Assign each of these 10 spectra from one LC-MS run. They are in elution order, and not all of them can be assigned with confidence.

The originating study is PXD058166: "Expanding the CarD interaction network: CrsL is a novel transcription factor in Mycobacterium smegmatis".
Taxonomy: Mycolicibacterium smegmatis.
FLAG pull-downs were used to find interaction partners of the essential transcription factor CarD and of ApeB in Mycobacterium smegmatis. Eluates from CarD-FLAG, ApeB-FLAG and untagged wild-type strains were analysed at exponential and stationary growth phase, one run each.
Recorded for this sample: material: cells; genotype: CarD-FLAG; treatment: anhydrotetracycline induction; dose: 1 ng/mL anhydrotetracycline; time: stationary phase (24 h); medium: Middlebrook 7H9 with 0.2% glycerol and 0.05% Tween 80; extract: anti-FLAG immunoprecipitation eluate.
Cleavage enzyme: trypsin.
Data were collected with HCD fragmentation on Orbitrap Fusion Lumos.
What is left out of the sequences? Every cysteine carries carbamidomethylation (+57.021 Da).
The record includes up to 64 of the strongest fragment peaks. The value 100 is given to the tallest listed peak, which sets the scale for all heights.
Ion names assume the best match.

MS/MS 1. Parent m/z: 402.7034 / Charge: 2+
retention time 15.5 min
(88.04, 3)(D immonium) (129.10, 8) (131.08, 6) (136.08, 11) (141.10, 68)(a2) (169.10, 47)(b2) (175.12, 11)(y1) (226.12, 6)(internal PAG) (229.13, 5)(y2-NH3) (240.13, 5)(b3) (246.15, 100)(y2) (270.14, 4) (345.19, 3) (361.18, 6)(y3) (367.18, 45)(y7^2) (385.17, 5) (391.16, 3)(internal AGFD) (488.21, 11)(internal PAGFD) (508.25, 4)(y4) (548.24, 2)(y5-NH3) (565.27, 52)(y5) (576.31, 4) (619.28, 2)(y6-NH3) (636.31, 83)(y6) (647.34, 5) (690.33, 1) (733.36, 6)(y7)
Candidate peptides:
- APAGFDAR (99%)
PTMs: none; Formula: C35H53N11O11; Calculated mass: 803.3926 Da; Matched intensity: 91%; Cleavages seen: 7 of 7; Observed mass: 803.392 Da

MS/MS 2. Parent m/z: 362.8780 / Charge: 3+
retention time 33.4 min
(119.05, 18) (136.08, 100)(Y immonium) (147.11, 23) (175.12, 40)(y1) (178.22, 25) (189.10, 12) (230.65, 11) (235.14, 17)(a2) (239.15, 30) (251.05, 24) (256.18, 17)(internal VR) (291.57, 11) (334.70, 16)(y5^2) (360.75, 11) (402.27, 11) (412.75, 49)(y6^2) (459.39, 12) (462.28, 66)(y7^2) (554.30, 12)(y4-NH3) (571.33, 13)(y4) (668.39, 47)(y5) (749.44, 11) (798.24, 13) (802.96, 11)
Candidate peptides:
- YVRPPWLR (99%)
PTMs: none; Formula: C53H79N15O10; Calculated mass: 1085.6134 Da; Matched intensity: 63%; Cleavages seen: 5 of 7; Observed mass: 1085.612 Da

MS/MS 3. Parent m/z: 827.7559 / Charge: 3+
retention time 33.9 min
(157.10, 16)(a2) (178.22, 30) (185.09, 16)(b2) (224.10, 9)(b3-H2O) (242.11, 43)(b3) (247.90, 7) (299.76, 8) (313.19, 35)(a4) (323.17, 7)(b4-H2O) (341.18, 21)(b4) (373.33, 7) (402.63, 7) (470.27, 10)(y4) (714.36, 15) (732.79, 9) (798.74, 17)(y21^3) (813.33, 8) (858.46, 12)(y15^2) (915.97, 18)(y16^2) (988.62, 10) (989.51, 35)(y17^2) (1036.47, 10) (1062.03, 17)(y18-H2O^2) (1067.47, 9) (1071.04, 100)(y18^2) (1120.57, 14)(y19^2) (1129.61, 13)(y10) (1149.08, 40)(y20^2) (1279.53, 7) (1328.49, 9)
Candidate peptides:
- SPGVYFDETIDKSTEKTLHSVK (90%)
PTMs: none; Formula: C110H173N27O38; Calculated mass: 2480.2435 Da; Matched intensity: 76%; Cleavages seen: 9 of 21; Observed mass: 2480.246 Da

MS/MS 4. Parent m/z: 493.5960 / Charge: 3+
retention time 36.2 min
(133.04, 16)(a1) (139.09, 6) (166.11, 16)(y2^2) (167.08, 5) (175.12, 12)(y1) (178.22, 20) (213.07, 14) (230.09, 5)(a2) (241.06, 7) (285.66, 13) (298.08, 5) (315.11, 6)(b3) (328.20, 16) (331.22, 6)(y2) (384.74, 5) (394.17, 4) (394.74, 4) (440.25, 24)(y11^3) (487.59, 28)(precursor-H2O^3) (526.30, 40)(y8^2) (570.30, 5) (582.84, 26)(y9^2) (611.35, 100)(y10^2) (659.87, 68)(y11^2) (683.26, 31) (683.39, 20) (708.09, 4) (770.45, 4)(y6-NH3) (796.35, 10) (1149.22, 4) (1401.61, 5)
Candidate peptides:
- CPGLTYTLLERR (99%)
PTMs: only the fixed ones; Formula: C64H107N19O19S; Calculated mass: 1477.7711 Da; Matched intensity: 66%; Cleavages seen: 6 of 11; Observed mass: 1477.766 Da
Probably mixed in: CLKAPILSDSSCK [z=3] - y3 at 394.17 | b5 at 570.30 | y6 at 683.26 | b6 at 683.39 | y7 at 796.35

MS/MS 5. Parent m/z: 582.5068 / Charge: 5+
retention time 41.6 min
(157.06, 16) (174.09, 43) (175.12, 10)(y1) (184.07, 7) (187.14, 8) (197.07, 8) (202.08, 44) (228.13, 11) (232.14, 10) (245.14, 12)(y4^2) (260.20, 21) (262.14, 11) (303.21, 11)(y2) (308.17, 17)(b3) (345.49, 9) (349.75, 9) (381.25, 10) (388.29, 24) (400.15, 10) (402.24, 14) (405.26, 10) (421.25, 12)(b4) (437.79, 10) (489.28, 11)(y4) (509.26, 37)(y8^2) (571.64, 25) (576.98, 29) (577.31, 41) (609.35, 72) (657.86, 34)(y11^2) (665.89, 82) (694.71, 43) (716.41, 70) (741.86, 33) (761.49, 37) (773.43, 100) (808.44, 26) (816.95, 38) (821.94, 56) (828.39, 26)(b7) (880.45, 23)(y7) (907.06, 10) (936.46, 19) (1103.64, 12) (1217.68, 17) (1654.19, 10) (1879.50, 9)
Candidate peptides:
- VAHIEYDPNRTANIALLHYLDGEKR (90%)
PTMs: none; Formula: C129H202N38O39; Calculated mass: 2907.4991 Da; Matched intensity: 16%; Cleavages seen: 9 of 24; Observed mass: 2907.498 Da

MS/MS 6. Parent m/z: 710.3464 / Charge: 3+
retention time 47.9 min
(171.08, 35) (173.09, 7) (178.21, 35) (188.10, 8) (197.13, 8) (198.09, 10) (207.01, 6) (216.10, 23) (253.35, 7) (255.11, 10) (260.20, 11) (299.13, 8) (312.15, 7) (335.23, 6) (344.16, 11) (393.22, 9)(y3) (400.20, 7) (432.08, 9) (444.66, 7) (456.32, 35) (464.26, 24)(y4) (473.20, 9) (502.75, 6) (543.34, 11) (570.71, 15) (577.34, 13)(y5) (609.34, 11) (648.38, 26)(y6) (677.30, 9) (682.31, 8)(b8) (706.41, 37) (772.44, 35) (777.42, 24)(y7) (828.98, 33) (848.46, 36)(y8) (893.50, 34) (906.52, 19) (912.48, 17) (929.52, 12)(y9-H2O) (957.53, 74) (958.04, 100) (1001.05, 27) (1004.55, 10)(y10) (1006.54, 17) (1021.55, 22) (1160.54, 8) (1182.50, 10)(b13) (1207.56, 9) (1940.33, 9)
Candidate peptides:
- GPPSGSAQADQEGVAEAIAFAR (90%)
PTMs: none; Formula: C90H141N27O33; Calculated mass: 2128.0185 Da; Matched intensity: 19%; Cleavages seen: 9 of 21; Observed mass: 2128.017 Da

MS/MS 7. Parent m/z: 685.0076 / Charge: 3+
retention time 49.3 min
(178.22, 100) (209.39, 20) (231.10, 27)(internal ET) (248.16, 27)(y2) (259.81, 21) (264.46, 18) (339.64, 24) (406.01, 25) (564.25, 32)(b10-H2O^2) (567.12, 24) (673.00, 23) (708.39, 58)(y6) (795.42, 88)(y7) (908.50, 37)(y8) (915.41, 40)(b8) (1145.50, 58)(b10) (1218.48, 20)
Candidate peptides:
- RGNDLETETELSFLEATK (90%)
PTMs: none; Formula: C87H141N23O34; Calculated mass: 2052.0011 Da; Matched intensity: 57%; Cleavages seen: 5 of 17; Observed mass: 2052.001 Da

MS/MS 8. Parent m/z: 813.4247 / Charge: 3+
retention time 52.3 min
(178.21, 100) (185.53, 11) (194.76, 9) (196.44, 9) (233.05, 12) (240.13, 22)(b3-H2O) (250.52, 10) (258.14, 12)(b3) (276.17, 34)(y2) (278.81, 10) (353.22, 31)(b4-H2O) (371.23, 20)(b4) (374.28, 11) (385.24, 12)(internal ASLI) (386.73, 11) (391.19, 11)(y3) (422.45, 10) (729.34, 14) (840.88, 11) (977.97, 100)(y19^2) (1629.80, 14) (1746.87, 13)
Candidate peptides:
- VASLIPGATPVCMATAAHSIVDTR (60%)
Observed mass: 2437.252 Da

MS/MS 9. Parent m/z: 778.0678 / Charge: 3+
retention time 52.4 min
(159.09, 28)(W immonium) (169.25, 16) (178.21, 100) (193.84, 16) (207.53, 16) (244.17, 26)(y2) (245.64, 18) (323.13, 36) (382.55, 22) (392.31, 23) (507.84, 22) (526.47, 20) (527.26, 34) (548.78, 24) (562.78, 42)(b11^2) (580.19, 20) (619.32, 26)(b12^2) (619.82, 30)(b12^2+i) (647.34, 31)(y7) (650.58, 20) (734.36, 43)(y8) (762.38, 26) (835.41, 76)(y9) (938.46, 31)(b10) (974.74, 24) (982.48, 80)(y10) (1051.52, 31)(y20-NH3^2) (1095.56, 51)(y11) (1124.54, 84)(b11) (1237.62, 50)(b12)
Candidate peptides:
- AAAPLGRDDAWIIFTSGSTGTPK (90%)
PTMs: none; Formula: C104H162N28O33; Calculated mass: 2331.1859 Da; Matched intensity: 59%; Cleavages seen: 8 of 22; Observed mass: 2331.182 Da

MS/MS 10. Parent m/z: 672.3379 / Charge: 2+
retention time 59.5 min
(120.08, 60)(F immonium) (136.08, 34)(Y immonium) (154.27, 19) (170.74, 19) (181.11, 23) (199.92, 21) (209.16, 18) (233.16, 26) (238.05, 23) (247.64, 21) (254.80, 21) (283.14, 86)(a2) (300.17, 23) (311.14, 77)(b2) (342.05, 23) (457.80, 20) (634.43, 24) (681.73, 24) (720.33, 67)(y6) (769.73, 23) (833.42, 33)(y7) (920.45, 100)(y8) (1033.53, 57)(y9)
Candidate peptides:
- FYLSLGDELMR (90%)
PTMs: none; Formula: C61H94N14O18S; Calculated mass: 1342.6591 Da; Matched intensity: 61%; Cleavages seen: 4 of 10; Observed mass: 1342.661 Da